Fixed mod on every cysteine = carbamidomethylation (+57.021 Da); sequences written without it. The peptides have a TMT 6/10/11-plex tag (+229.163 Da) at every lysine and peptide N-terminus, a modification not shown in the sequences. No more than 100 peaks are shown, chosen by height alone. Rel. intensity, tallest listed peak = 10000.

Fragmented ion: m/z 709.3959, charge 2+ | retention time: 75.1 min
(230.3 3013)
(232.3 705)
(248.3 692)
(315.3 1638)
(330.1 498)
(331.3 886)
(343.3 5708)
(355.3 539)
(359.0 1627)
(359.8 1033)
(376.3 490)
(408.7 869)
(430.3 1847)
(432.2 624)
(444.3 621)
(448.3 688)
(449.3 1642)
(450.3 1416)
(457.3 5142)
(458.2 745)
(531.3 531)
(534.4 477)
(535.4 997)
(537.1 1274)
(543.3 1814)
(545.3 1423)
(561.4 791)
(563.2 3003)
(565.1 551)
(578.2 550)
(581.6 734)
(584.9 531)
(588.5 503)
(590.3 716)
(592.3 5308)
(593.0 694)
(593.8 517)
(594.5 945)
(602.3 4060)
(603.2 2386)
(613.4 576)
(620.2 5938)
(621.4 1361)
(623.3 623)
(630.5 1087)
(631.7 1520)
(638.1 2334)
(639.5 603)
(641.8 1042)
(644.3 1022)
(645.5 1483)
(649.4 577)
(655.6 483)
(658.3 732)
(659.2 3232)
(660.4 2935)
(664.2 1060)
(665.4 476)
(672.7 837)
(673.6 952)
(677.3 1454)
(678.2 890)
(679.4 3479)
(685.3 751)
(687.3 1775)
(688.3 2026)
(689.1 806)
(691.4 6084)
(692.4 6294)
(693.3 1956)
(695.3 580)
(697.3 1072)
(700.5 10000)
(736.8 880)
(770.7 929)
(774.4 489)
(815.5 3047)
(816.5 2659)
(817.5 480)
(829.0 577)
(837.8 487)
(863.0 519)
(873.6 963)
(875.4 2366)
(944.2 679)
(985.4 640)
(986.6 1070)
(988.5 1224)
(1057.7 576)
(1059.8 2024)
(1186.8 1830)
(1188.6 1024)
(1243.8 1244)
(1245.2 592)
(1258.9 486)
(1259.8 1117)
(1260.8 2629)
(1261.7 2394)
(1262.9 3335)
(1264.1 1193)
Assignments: 232.3 is y(2), 432.2 is y(4), 545.3 is y(5), 673.6 is y(6), 774.4 is y(7), 875.4 is y(8), 988.5 is y(9), 1059.8 is y(10), 359.0 is b(1), 430.3 is b(2), 543.3 is b(3), 644.3 is b(4), 873.6 is b(6), 986.6 is b(7), 1057.7 is b(8), 1186.8 is b(9), 1243.8 is b(10), 331.3 is a(1), 700.5 is precursor-H2O^2+
Interpretation: EAITTQLAEGR
Assignment confidence: 99%
Modified residues: only the fixed ones
Elemental formula: C57[13C]4H105N16[15N]O21
Monoisotopic mass: 1416.7775 Da
Matched intensity: 20%
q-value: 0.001
Protein match: Alpha-actinin A (PAPYR_10900, A0ABQ8U4V7)
Residues: 854-864
Organism: Paratrimastix pyriformis

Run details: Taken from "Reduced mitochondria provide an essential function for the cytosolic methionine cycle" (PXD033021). Source species: Paratrimastix pyriformis. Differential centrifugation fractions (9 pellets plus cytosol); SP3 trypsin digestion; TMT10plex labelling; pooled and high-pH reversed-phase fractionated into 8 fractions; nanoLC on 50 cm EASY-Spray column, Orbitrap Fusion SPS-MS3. The sample: material: cells; tmt channels: differential centrifugation subcellular fractions (LOPIT). Digestion was done with trypsin. Tandem mass spectra were obtained on Orbitrap Fusion by means of CID fragmentation. The fragment scans are low resolution (about ±0.5 m/z).